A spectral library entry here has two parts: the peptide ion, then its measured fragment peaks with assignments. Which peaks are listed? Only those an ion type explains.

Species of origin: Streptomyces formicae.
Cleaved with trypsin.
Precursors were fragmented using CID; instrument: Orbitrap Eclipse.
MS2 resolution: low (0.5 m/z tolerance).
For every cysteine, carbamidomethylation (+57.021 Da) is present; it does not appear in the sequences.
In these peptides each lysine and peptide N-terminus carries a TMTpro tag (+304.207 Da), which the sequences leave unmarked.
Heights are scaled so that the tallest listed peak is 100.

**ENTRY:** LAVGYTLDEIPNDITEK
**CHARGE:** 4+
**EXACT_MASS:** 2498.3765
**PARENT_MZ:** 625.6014
mass/charge	intensity	label
281.66	7	y2-H2O++
341.20	43	y3++
451.30	68	y1+
452.27	11	y1+ isotope
455.38	48	y5++ or b6++
489.41	6	b2+
512.27	10	y6++ or b7++
560.77	100	y7++ or b8-H2O++
563.42	8	y2-NH3+
569.29	23	b8++
580.38	47	y2+
581.42	14	y2+ isotope
588.32	14	b3+
617.29	35	y8++
633.83	24	b9++
645.44	14	b4+
681.40	58	y3+
690.36	64	b10++
739.34	55	y10++
795.94	17	y11++ or b12++
808.49	22	b5+
809.41	8	b5+ isotope
844.34	6	b13-H2O++
909.47	8	y5+
909.97	16	b14++
1379.77	16	b10+
1380.78	13	b10+ isotope
END
Confidence: 0.99

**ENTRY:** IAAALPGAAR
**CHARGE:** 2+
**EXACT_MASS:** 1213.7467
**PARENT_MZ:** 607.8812
mass/charge	intensity	label
175.11	3	y1+
390.28	18	a1+
418.31	71	b1+
454.20	15	y5-NH3+
471.26	22	y5+
472.18	2	y5+ isotope
489.28	22	b2+
560.35	17	b3+
561.44	2	b3+ isotope
584.39	7	y6+
598.78	17	prec-H2O++
631.41	22	b4+
655.41	16	y7+
716.55	3	a5+
726.49	22	y8+ or b5-H2O+
744.51	61	b5+
745.47	5	b5+ isotope
797.47	100	y9+
798.47	12	y9+ isotope
969.52	5	b8+
1040.60	14	b9+
END
Confidence: 0.99

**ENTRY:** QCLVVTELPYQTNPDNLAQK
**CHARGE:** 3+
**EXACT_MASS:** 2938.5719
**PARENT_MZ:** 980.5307
mass/charge	intensity	label
451.35	16	y1+
452.76	7	b5++
545.24	16	y7++
567.79	6	b7++
579.38	25	y2+
624.36	14	b8++
650.42	33	y3+
651.32	6	y3+ isotope
706.41	6	b3+
717.35	6	y10++
763.48	11	y4+
805.46	21	b4+
837.94	8	y12-H2O++
847.41	39	y12++
868.88	17	b12++
877.47	7	y5+
903.89	10	y13++
904.46	24	b5+
905.48	8	b5+ isotope
1005.51	8	b6+
1089.63	64	y7+
1090.62	41	y7+ isotope
1134.63	23	b7+
1135.56	16	b7+ isotope
1146.06	62	b17++
1181.10	6	b18++
1203.70	18	y8+
1204.63	13	y8+ isotope
1247.69	100	b8+
1248.67	78	b8+ isotope
1304.71	12	y9+
1305.56	9	y9+ isotope
1507.80	7	b10+
1508.76	7	b10+ isotope
1675.79	6	y12-NH3+
1692.93	17	y12+
1693.81	13	y12+ isotope
1850.85	6	b13+
END
Confidence: 0.99